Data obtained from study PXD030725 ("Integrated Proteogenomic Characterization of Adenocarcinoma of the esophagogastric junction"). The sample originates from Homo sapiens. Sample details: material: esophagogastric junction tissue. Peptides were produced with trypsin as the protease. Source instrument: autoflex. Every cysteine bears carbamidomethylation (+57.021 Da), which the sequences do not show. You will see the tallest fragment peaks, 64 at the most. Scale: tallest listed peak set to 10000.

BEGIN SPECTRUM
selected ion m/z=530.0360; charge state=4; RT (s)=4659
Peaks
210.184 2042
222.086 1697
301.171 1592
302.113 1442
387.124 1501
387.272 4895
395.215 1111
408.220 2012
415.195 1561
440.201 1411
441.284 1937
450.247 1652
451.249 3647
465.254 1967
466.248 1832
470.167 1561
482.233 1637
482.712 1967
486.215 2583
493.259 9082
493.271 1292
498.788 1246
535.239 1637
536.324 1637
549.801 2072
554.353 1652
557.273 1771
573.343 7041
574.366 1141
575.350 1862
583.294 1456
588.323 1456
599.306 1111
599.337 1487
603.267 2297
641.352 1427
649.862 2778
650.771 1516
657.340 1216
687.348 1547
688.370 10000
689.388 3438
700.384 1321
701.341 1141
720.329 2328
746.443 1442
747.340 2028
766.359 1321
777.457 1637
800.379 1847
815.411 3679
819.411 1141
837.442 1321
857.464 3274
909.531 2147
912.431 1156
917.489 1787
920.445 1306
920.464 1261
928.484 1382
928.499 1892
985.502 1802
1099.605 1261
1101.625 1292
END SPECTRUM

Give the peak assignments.
- 387.272: y3 +LVR
- 573.343: y4 +W
- 688.370: y5 +D
- 819.411: y6 +M
- 920.464: y7 +T
- 450.247: b5
- 700.384: b7 +LH
- 815.411: b8 +D
- 408.220: b8^2
- 928.499: b9 +I
- 985.502: b10 +G
- 493.259: b10^2
- 549.801: b11^2 +I
- 599.337: b12^2 +V
- 649.862: b13^2 +T
- 415.195: int(DWL)

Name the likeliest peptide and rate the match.
GAALHLHDIGIVTMDWLVR
Assignment confidence: near certain
Not ruled out: -

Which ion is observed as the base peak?
The peak at m/z 688.370 is assigned to y5, which represents the last 5 residues (DWLVR), charge 1+.

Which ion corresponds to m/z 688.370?
The ion observed at m/z 688.370 is y5. It represents the last 5 residues (DWLVR), charge 1+.

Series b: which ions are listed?
b5, b7, b8, b9, b10, b11, b12 and b13.

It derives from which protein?
Adenosine deaminase 2 (ADA2, Q9NZK5), residues 108 to 126.